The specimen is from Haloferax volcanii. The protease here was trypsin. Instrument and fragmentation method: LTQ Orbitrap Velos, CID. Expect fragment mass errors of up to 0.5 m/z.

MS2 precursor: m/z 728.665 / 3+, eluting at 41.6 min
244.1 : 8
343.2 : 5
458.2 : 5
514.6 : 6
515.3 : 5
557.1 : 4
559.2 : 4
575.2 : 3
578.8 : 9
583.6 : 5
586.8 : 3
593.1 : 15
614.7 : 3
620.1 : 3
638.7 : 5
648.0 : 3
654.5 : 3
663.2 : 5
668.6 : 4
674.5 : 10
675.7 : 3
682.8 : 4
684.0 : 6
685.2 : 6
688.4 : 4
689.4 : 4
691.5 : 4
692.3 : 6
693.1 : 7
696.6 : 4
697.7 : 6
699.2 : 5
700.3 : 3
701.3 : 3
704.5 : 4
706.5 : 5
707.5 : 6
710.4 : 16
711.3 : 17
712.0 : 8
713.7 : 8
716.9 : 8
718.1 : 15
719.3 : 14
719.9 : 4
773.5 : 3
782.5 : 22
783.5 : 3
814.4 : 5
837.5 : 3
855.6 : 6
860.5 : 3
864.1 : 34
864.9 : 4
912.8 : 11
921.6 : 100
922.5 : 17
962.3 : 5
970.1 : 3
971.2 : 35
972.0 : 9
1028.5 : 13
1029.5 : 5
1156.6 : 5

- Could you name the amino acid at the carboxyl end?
  The residue is arginine (R).

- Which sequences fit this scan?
  DGAVDYESYRPATAETPDAR (99%)

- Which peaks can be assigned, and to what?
  921.6,y_16^2
971.2,y_17^2
864.1,y_15^2 or b_16^2
782.5,y_14^2
593.1,y_11^2
718.1,y_13^2
1028.5,y_10
912.8,b_17^2 or y_16-H2O^2
674.5,y_12^2
578.8,b_10^2
244.1,b_3
1029.5,y_10+i
1156.6,b_10
559.2,y_5
688.4,y_6
837.5,b_8
860.5,y_8
970.1,b_18^2